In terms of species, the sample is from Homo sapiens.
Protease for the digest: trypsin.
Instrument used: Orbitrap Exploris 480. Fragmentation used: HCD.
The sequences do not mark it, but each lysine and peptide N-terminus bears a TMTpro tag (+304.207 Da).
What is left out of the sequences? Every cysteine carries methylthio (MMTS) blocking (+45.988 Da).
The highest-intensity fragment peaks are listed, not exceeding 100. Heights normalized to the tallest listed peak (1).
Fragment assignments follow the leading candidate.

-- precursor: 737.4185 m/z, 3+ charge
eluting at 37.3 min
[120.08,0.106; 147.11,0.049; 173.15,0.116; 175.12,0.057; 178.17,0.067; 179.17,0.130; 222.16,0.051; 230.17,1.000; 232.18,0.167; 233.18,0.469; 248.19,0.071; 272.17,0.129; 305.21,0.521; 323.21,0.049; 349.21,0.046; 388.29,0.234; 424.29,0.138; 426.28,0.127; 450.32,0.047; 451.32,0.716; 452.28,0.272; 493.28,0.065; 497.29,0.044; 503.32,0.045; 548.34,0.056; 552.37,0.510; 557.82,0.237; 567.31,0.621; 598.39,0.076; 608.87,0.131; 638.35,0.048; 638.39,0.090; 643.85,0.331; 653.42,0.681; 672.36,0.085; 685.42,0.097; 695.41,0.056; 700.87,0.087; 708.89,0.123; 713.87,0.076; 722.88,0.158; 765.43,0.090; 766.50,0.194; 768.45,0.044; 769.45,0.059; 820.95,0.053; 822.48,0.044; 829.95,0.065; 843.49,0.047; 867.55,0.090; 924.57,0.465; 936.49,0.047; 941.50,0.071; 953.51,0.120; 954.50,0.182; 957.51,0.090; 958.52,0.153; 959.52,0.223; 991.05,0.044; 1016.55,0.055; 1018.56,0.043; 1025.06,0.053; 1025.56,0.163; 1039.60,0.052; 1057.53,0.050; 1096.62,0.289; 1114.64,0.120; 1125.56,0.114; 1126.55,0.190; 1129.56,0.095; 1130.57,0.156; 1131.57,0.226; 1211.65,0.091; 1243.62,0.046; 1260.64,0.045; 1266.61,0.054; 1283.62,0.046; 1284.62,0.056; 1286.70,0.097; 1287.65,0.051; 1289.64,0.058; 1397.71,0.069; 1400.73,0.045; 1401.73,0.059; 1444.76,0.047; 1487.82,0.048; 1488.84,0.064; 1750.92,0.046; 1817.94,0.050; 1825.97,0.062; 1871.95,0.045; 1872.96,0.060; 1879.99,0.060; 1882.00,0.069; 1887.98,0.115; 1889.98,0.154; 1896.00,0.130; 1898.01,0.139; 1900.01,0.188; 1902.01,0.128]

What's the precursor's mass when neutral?
A neutral mass of 2209.234 Da follows from (m/z − 1.00728) × 3.

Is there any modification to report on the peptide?
Modifications to report: none.

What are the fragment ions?
120.08	Imm-F
305.21	tag ion
424.29	a_1
451.32	y_1
452.28	b_1
552.37	y_2
557.82	b_4 2+
567.31	b_2
643.85	b_6 2+
653.42	y_3
672.36	b_7 2+
713.87	b_8-H2O 2+
722.88	b_8 2+
766.50	y_4
820.95	b_10-H2O 2+
822.48	y_10 2+
829.95	b_10 2+
867.55	y_5
924.57	y_6
1039.60	y_7
1096.62	y_8
1114.64	b_4
1211.65	y_9
1444.76	b_8

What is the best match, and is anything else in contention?
FDKDGDGTITTK
Confidence in the match: high, 99%

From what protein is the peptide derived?
Calmodulin-1 (CALM1, P0DP23), residues 20 to 31.

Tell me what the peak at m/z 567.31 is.
The ion b_2 accounts for m/z 567.31: the first 2 residues (FD), charge 1+.

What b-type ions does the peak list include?
b1, b2, b4, b6, b7, b8 and b10.

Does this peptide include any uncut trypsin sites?
1: after K3.